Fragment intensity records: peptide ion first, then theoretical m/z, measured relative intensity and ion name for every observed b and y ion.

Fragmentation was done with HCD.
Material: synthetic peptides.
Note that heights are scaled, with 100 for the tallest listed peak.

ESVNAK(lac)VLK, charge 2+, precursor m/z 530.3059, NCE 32
147.1128: 100.0 = y1
217.0819: 11.6 = b2
260.1969: 24.2 = y2
316.1503: 7.0 = b3
359.2653: 16.1 = y3
400.7111: 1.4 = b7++
559.3813: 26.7 = y4
630.4185: 29.3 = y5
744.4614: 71.4 = y6
800.4149: 1.3 = b7
843.5298: 16.2 = y7
930.5618: 8.9 = y8

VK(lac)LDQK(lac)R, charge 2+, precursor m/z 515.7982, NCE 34
175.1190: 14.4 = y1
300.1918: 22.5 = b2
366.2060: 0.6 = y5++
375.2350: 4.5 = y2
413.2758: 1.9 = b3
466.2640: 9.4 = y6++
503.2936: 19.2 = y3
618.3206: 34.5 = y4
731.4046: 100.0 = y5
931.5207: 21.5 = y6

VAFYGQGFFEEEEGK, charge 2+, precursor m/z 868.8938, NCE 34
147.1128: 19.9 = y1
171.1128: 81.4 = b2
204.1343: 36.9 = y2
318.1812: 57.4 = b3
333.1768: 26.9 = y3
462.2195: 33.5 = y4
481.2445: 6.1 = b4
536.2351: 5.5 = y9++
591.2620: 45.6 = y5
720.3046: 39.9 = y6
867.3730: 58.3 = y7
1014.4415: 26.1 = y8
1071.4629: 90.6 = y9
1199.5215: 11.1 = y10
1256.5430: 100.0 = y11
1419.6063: 31.8 = y12
1566.6747: 10.1 = y13

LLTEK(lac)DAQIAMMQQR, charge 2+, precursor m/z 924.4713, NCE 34
175.1190: 34.7 = y1
227.1754: 28.5 = b2
303.1775: 18.3 = y2
328.2231: 8.5 = b3
431.2361: 16.0 = y3
562.2766: 34.0 = y4
693.3171: 43.5 = y5
764.3542: 100.0 = y6
877.4382: 60.3 = y7
971.5044: 6.8 = b8
1005.4968: 51.8 = y8
1076.5339: 74.0 = y9
1191.5609: 95.9 = y10
1391.6770: 50.2 = y11
1520.7196: 20.0 = y12
1621.7672: 25.2 = y13